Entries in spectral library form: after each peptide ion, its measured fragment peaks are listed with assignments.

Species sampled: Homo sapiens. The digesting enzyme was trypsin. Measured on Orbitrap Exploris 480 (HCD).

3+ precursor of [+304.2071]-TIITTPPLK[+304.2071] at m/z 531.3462
120.081 ; intensité 367
155.081 ; intensité 34
167.117 ; intensité 32 [internal PP-CO]
171.113 ; intensité 41
175.118 ; intensité 54
183.149 ; intensité 201 [internal PL-CO]
185.092 ; intensité 100
195.113 ; intensité 34 [internal PP]
197.128 ; intensité 60
200.049 ; intensité 54
211.144 ; intensité 69 [internal PL]
221.128 ; intensité 37
227.102 ; intensité 31
230.170 ; intensité 52
232.176 ; intensité 35
233.180 ; intensité 54
236.139 ; intensité 30
294.176 ; intensité 60
305.214 ; intensité 99 [intact tag]
315.166 ; intensité 45
331.232 ; intensité 609 [y3++]
351.202 ; intensité 81
358.237 ; intensité 72
379.758 ; intensité 999 [y4++]
388.251 ; intensité 57
388.286 ; intensité 60
399.756 ; intensité 41
401.242 ; intensité 49
406.261 ; intensité 405 [b1]
418.297 ; intensité 130
433.272 ; intensité 396
440.282 ; intensité 82
450.317 ; intensité 31
451.319 ; intensité 649 [y1]
475.319 ; intensité 45
491.350 ; intensité 91 [a2]
501.336 ; intensité 94 [b2-H2O]
514.369 ; intensité 36
518.339 ; intensité 58
519.345 ; intensité 993 [b2]
564.403 ; intensité 467 [y2]
587.346 ; intensité 203
598.371 ; intensité 80
602.388 ; intensité 36
604.435 ; intensité 54 [a3]
613.439 ; intensité 90
632.429 ; intensité 471 [b3]
660.453 ; intensité 67
661.456 ; intensité 1000 [y3]
689.447 ; intensité 70
700.430 ; intensité 64
712.506 ; intensité 30
715.466 ; intensité 397 [b4-H2O]
733.477 ; intensité 282 [b4]
758.508 ; intensité 374 [y4]
772.484 ; intensité 55
783.467 ; intensité 158
790.496 ; intensité 117
798.505 ; intensité 47
799.543 ; intensité 31
801.477 ; intensité 90
806.529 ; intensité 51 [a5]
816.513 ; intensité 183 [b5-H2O]
834.523 ; intensité 119 [b5]
Reliability: 0.99

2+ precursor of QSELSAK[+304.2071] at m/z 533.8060
143.081 ; intensité 16
153.066 ; intensité 22
159.076 ; intensité 19 [internal SA]
170.092 ; intensité 130
171.076 ; intensité 138
173.128 ; intensité 29 [internal LS-CO]
179.170 ; intensité 18
180.076 ; intensité 47
181.060 ; intensité 78
183.113 ; intensité 31 [internal LS-H2O]
188.103 ; intensité 109 [a2]
189.087 ; intensité 29 [internal SE-CO]
197.128 ; intensité 52
198.087 ; intensité 249 [b2-H2O]
199.071 ; intensité 146 [b2-NH3]
201.123 ; intensité 47 [internal LS]
215.139 ; intensité 47 [internal EL-CO]
216.097 ; intensité 219 [b2]
217.081 ; intensité 73 [internal SE]
225.123 ; intensité 19 [internal EL-H2O]
230.170 ; intensité 41
232.177 ; intensité 22
233.180 ; intensité 74
243.133 ; intensité 41 [internal EL]
280.092 ; intensité 21
282.108 ; intensité 31
292.092 ; intensité 15
294.144 ; intensité 22
299.135 ; intensité 21
305.214 ; intensité 62 [intact tag]
309.119 ; intensité 76
310.103 ; intensité 145
312.155 ; intensité 48 [internal SEL-H2O]
323.224 ; intensité 22
327.129 ; intensité 279 [b3-H2O]
328.113 ; intensité 137 [b3-NH3]
330.165 ; intensité 27 [internal SEL]
345.140 ; intensité 203 [b3]
388.287 ; intensité 40
395.191 ; intensité 34
412.218 ; intensité 40
413.202 ; intensité 21
440.213 ; intensité 79 [b4-H2O]
441.197 ; intensité 16 [b4-NH3]
451.319 ; intensité 590 [y1]
509.235 ; intensité 43
510.216 ; intensité 18
515.795 ; intensité 21
522.356 ; intensité 534 [y2]
524.801 ; intensité 115 [precursor-H2O++]
527.246 ; intensité 23 [b5-H2O]
528.227 ; intensité 32 [b5-NH3]
591.378 ; intensité 52 [y3-H2O]
609.388 ; intensité 1000 [y3]
619.372 ; intensité 16
704.461 ; intensité 29 [y4-H2O]
722.472 ; intensité 278 [y4]
833.503 ; intensité 31 [y5-H2O]
851.514 ; intensité 119 [y5]
870.440 ; intensité 19
887.457 ; intensité 29
888.456 ; intensité 48
894.479 ; intensité 19
938.546 ; intensité 61 [y6]
Reliability: 0.99

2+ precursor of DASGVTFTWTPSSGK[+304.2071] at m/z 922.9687
110.071 ; intensité 35
120.081 ; intensité 71 [imm. F]
136.075 ; intensité 59
138.055 ; intensité 90
155.081 ; intensité 25
159.076 ; intensité 29 [a2]
159.091 ; intensité 54 [imm. W]
175.119 ; intensité 55
186.076 ; intensité 29
187.071 ; intensité 45 [b2]
201.123 ; intensité 34 [internal VT]
204.086 ; intensité 30
212.102 ; intensité 21
221.128 ; intensité 30 [internal TF-CO]
230.170 ; intensité 94
232.177 ; intensité 30
233.180 ; intensité 91
240.134 ; intensité 24 [internal GVT-H2O]
244.129 ; intensité 23 [internal SGV]
249.123 ; intensité 58 [internal TF]
254.113 ; intensité 23
258.145 ; intensité 39 [internal GVT]
274.103 ; intensité 27 [b3]
283.140 ; intensité 22
287.171 ; intensité 29
288.134 ; intensité 53 [internal TW]
305.214 ; intensité 108 [intact tag]
313.114 ; intensité 109 [b4-H2O]
315.166 ; intensité 25 [internal ASGV]
322.186 ; intensité 20
323.225 ; intensité 86
327.166 ; intensité 35
331.125 ; intensité 65 [b4]
332.161 ; intensité 26 [internal TFT-H2O]
350.171 ; intensité 31 [internal TFT]
388.287 ; intensité 44
389.181 ; intensité 29 [internal TWT]
402.198 ; intensité 43 [a5]
404.282 ; intensité 29
412.182 ; intensité 22 [b5-H2O]
414.161 ; intensité 22
430.193 ; intensité 52 [b5]
440.282 ; intensité 23
451.319 ; intensité 138 [y1]
475.319 ; intensité 20
508.341 ; intensité 102 [y2]
513.229 ; intensité 55 [b6-H2O]
531.240 ; intensité 34 [b6]
595.372 ; intensité 121 [y3]
626.343 ; intensité 22
660.298 ; intensité 29 [b7-H2O]
682.405 ; intensité 79 [y4]
761.448 ; intensité 29 [y5-H2O]
778.453 ; intensité 30
779.457 ; intensité 1000 [y5]
836.483 ; intensité 26
862.495 ; intensité 20 [y6-H2O]
880.503 ; intensité 218 [y6]
1049.570 ; intensité 28
1066.583 ; intensité 48 [y7]
1067.588 ; intensité 52 [y7 isotope]
1167.632 ; intensité 30 [y8]
1168.635 ; intensité 48
1416.751 ; intensité 22
Reliability: 0.99

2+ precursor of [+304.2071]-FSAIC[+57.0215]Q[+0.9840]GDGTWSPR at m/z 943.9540
110.071 ; intensité 50
120.080 ; intensité 73 [imm. F]
136.075 ; intensité 60
138.055 ; intensité 274
155.081 ; intensité 54
159.091 ; intensité 92 [imm. W]
168.065 ; intensité 71
171.076 ; intensité 58
172.108 ; intensité 53
175.119 ; intensité 117 [y1]
186.076 ; intensité 46
204.086 ; intensité 83
230.170 ; intensité 250
232.176 ; intensité 61
233.180 ; intensité 119
255.145 ; intensité 179 [y2-NH3]
272.171 ; intensité 137 [y2]
274.091 ; intensité 42
283.140 ; intensité 125
305.214 ; intensité 190 [intact tag]
323.224 ; intensité 158
342.176 ; intensité 52 [y3-NH3]
388.287 ; intensité 47
392.246 ; intensité 115
396.223 ; intensité 42
418.298 ; intensité 44
424.287 ; intensité 91 [a1]
451.319 ; intensité 206
452.282 ; intensité 187 [b1]
463.283 ; intensité 167
539.314 ; intensité 85 [b2]
565.360 ; intensité 88
598.353 ; intensité 115
604.398 ; intensité 40
610.350 ; intensité 165 [b3]
626.346 ; intensité 395
694.403 ; intensité 48
699.385 ; intensité 72
703.351 ; intensité 1000 [y6]
723.436 ; intensité 153 [b4]
780.420 ; intensité 59
807.490 ; intensité 45
875.399 ; intensité 219 [y8]
883.463 ; intensité 72 [b5]
908.477 ; intensité 117
934.946 ; intensité 64 [precursor-H2O++]
1004.437 ; intensité 57 [y9]
1012.505 ; intensité 71 [b6]
1021.565 ; intensité 40
1164.470 ; intensité 127 [y10]
1184.557 ; intensité 163 [b8]
1277.556 ; intensité 83 [y11]
1342.623 ; intensité 65 [b10]
1348.590 ; intensité 99 [y12]
1435.627 ; intensité 194 [y13]
1582.689 ; intensité 69
1657.730 ; intensité 45
1708.744 ; intensité 48
1713.762 ; intensité 47
1725.766 ; intensité 135
1726.765 ; intensité 346
1728.775 ; intensité 196
1729.775 ; intensité 244
1731.783 ; intensité 363
Reliability: 0.99

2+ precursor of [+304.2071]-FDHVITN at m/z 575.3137
110.071 ; intensité 877 [imm. H]
120.081 ; intensité 17 [imm. F]
175.118 ; intensité 17
185.164 ; intensité 22
187.144 ; intensité 45 [internal IT-CO]
199.071 ; intensité 12
199.107 ; intensité 12
209.139 ; intensité 11 [internal HV-CO]
215.138 ; intensité 55 [internal IT]
216.097 ; intensité 18 [y2-H2O]
217.081 ; intensité 47 [y2-NH3]
225.098 ; intensité 13
227.102 ; intensité 21
230.170 ; intensité 16
233.180 ; intensité 12
234.108 ; intensité 125 [y2]
236.066 ; intensité 34
237.134 ; intensité 12 [internal HV]
305.214 ; intensité 27 [intact tag]
323.224 ; intensité 15
329.180 ; intensité 13 [y3-H2O]
329.684 ; intensité 14
330.692 ; intensité 21
338.690 ; intensité 288
343.682 ; intensité 25
352.186 ; intensité 13
352.687 ; intensité 1000
375.173 ; intensité 11
388.224 ; intensité 65
402.221 ; intensité 125 [b4++]
424.287 ; intensité 10 [a1]
444.767 ; intensité 12
451.319 ; intensité 13
452.282 ; intensité 50 [b1]
469.308 ; intensité 34
500.281 ; intensité 13 [b6-H2O++]
566.305 ; intensité 17 [precursor-H2O++]
567.308 ; intensité 977 [b2]
642.299 ; intensité 11
676.372 ; intensité 129 [a3]
686.357 ; intensité 26 [b3-H2O]
704.367 ; intensité 565 [b3]
775.440 ; intensité 47 [a4]
803.435 ; intensité 76 [b4]
989.555 ; intensité 19
990.551 ; intensité 19
993.565 ; intensité 11
995.570 ; intensité 16
Reliability: 0.95